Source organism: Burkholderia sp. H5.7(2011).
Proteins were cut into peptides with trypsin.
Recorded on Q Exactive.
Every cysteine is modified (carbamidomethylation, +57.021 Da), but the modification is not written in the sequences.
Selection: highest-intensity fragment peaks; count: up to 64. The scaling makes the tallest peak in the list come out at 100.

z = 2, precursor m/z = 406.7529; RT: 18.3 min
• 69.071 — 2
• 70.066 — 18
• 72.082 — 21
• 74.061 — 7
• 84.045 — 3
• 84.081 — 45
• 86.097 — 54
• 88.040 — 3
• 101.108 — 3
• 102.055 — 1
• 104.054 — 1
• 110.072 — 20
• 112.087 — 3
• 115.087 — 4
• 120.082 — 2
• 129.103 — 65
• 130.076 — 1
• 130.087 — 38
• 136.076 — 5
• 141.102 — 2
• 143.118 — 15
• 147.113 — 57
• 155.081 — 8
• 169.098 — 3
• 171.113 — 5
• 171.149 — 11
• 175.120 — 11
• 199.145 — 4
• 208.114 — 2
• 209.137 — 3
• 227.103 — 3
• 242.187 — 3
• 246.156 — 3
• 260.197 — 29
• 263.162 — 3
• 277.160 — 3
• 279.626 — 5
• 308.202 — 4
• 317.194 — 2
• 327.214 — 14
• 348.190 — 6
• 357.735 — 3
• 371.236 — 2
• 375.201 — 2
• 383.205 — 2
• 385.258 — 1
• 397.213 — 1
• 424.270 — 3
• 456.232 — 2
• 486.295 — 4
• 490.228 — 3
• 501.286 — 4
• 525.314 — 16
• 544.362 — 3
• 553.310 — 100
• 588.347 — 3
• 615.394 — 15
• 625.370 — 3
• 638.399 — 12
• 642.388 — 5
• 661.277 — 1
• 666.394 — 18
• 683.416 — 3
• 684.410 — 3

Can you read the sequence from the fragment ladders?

Neutral mass 811.491 Da (precursor m/z 406.7529, 2+).

y series, reading in from the C-terminus, initial value water plus a proton (19.018):
y1 147.113: +128.095 = K
y2 260.197: +113.084 = L/I
y4 486.295: +226.098 = a gap, perhaps E + P
y5 642.388: +156.093 = R
From the last y ion to the intact peptide (MH+): 170.11 = a gap, perhaps A + V, or G + L/I

b ions read from the N-terminal end; the starting point is a proton (1.007):
b2 171.113: +170.106 = a gap, perhaps A + V, or G + L/I
b3 327.214: +156.101 = R
b4 424.270: +97.056 = P
b5 553.310: +129.040 = E
b6 666.394: +113.084 = L/I
From: last b ion; to: whole peptide (MH+ - H2O); difference: 128.09 = K

Sequence with mass gaps: <170.106>RPELK. L = Leu or Ile.

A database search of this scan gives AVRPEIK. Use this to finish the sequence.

170.106 = AV (calculated 170.106)
Whole peptide: calculated 811.492 Da, measured 811.491.

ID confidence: firm, 99%
Interpreted peaks:
b5: 553.310
y1-H2O: 129.103
y1: 147.113
imm(L/I): 86.097
imm(K-NH3): 84.081
y1-NH3: 130.087
y2: 260.197
imm(V): 72.082
imm(P): 70.066
b6: 666.394
a5: 525.314
a2: 143.118
b3: 327.214
a6: 638.399
b2: 171.113
y5: 642.388
y4: 486.295
y5-NH3: 625.370
y2-H2O: 242.187
imm(R-NH3): 112.087
imm(K): 101.108
b5(2+): 277.160
imm(E-H2O): 84.045
b4: 424.270
internal PE: 227.103
y6(2+): 371.236
internal RPE: 383.205
imm(E): 102.055